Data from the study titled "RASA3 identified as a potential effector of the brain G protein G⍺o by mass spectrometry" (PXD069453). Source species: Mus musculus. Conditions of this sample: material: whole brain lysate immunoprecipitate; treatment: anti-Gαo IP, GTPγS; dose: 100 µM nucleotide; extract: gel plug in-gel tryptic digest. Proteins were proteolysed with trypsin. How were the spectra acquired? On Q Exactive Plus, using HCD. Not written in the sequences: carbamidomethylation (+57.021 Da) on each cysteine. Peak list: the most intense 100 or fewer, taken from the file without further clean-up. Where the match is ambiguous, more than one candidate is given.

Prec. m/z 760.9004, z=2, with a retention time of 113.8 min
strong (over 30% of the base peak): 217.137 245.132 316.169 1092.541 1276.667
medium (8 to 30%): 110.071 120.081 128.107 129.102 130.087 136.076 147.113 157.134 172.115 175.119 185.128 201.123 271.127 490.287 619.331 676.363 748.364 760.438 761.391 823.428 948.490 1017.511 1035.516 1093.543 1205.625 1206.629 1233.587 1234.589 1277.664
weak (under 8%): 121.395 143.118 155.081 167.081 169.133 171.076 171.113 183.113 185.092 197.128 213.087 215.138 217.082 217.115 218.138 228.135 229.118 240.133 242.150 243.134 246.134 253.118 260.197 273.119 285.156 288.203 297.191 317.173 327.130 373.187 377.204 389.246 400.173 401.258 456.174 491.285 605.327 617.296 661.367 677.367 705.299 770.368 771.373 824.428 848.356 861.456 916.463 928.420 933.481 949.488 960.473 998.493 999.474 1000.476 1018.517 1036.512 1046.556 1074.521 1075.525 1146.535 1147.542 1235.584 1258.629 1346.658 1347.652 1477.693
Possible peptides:
  MIALGSSLEETEIK - secure, 99%
Molecular formula: C65H113N15O24S
Theoretical neutral mass: 1519.7804 Da
Precursor mass error: +3.9 ppm
Share of listed intensity explained: 61%
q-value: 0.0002
Protein: Myosin phosphatase Rho-interacting protein (Mprip, Q5SWZ5)
Protein's organism: Mus musculus
Precursor neutral mass: 1519.786 Da
Order not fixed by the main ion series: M1-I2, L8-E9, T11-E12
Matched peaks: 147.113: y1 +K; 260.197: y2 +I; 490.287: y4 +TE; 619.331: y5 +E; 861.456: y7 +LE; 948.490: y8 +S; 1035.516: y9 +S; 1092.541: y10 +G; 1205.625: y11 +L; 1276.667: y12 +A; 245.132: b2 +MI; 316.169: b3 +A; 129.102: y1-18; 130.087: y1-17; 1017.511: y9-18; 1074.521: y10-18; 217.137: a2; 143.118: int LG-28; 157.134: int IA-28; 171.113: int LG; 183.113: int SL-18; 185.128: int IA; 201.123: int SL; 215.138: int LE-28; 242.150: int ALG; 243.134: int LE; 218.138: a2 13C; 246.134: b2 13C; 317.173: b3 13C; 949.488: y8 13C; 1018.517: y9-18 13C; 1036.512: y9 13C; 1075.525: y10-18 13C; 1093.543: y10 13C; 1206.629: y11 13C; 1277.664: y12 13C